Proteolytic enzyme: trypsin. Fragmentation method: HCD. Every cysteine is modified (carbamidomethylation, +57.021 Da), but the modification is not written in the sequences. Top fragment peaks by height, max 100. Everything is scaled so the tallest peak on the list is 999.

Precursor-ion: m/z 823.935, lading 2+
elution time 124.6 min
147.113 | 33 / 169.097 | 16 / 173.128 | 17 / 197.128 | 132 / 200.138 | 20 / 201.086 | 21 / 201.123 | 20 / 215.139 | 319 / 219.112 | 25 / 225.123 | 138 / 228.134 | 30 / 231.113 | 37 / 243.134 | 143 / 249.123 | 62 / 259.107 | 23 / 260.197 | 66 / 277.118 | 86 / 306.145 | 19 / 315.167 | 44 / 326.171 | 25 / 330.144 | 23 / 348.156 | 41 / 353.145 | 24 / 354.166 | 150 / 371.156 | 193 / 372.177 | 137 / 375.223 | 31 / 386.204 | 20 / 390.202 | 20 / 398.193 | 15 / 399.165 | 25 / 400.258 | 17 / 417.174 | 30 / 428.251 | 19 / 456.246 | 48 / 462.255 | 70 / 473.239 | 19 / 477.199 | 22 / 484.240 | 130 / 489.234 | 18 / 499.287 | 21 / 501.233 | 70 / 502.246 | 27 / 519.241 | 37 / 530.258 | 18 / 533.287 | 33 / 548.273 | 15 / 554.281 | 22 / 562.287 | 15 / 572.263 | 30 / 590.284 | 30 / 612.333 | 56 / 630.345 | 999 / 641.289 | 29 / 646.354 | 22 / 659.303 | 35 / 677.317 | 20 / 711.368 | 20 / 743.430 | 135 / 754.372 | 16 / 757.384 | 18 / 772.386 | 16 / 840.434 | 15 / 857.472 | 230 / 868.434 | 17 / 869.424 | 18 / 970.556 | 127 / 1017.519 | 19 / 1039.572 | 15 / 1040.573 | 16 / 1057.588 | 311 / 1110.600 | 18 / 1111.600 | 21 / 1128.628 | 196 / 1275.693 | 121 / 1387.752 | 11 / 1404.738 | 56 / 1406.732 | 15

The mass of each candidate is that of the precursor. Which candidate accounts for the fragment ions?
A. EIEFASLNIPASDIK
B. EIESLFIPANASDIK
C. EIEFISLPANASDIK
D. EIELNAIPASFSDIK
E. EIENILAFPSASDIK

A. Matching b and y ions: 19 for A, 9 for B, 11 for C, 8 for D and 9 for E.

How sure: very strong
Marked peaks:
147.113  y1
260.197  y2
375.223  y3
462.255  y4
533.287  y5
630.345  y6
743.430  y7
857.472  y8
970.556  y9
1057.588  y10
1128.628  y11
1275.693  y12
1404.738  y13
243.134  b2
372.177  b3
519.241  b4
590.284  b5
677.317  b6
1017.519  b9
612.333  y6-H2O
1039.572  y10-H2O
1111.600  y11-NH3
225.123  b2-H2O
354.166  b3-H2O
501.233  b4-H2O
659.303  b6-H2O
772.386  b7-H2O
215.139  a2
562.287  a5
169.097  int PA
173.128  int SL-CO
200.138  int LN-CO
201.123  int SL
219.112  int FA
228.134  int LN
249.123  int EF-CO
259.107  int EF-H2O
277.118  int EF
306.145  int FAS
315.167  int SLN
330.144  int EFA-H2O
348.156  int EFA
371.156  int PASD
386.204  int ASLN
390.202  int IEF
428.251  int SLNI
484.240  int PASDI
1040.573  y10-H2O isotope